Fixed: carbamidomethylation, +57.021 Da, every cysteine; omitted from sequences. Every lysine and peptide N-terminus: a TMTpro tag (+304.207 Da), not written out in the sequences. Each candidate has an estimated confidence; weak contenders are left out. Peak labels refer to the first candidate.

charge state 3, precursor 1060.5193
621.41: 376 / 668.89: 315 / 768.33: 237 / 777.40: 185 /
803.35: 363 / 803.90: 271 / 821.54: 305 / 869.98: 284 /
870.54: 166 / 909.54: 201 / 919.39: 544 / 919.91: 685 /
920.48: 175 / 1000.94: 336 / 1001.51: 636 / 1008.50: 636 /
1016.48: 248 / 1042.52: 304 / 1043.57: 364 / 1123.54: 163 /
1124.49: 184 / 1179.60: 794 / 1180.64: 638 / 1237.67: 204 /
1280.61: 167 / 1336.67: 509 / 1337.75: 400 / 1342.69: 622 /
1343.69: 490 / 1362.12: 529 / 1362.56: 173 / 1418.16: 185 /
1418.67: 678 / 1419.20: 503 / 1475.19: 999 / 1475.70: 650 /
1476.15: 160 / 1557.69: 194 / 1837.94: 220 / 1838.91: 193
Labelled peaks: 621.41 y5; 821.54 y7; 1179.60 y11; 1342.69 y12; 909.54 b5; 1124.49 b8; 1237.67 b9; 1336.67 b10; 777.40 b12++; 869.98 b14++; 1837.94 b15; 919.91 b15++; 1000.94 b16++; 1362.12 b23++; 1418.67 b24++; 1475.19 b25++; 803.90 b13-H2O++ or b13-NH3++; 1180.64 y11 isotope; 1337.75 b10 isotope; 1343.69 y12 isotope; 1838.91 b15 isotope
Peptide candidates:
- AFWEAGGTLVDTADVYGDGEAEYLLGR - 0.90
Modified residues: only the fixed ones
Calculated monoisotopic mass: 3178.5420 Da
Precursor mass error: -1.9 ppm
Cleavages seen: 13 of 26
Protein match: L-fuco-beta-pyranose dehydrogenase (KY5_1503, A0A291Q473)
Position in protein: 37-63
Taxon: Streptomyces formicae
Observed mass: 3178.536 Da
Residues the ladder does not order: A1-A5, G6-T8, D11-T12, A13-D14, G17-E20, A21-E22, G26-R27

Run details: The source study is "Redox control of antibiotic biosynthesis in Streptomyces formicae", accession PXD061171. Sample: Streptomyces formicae. The sample: material: whole-cell biomass; medium: SFM agar; time: 5 days growth. The protease here was trypsin. The peptide ions were fragmented by CID; the mass spectrometer was Orbitrap Eclipse. The fragment scans are low resolution (about ±0.5 m/z).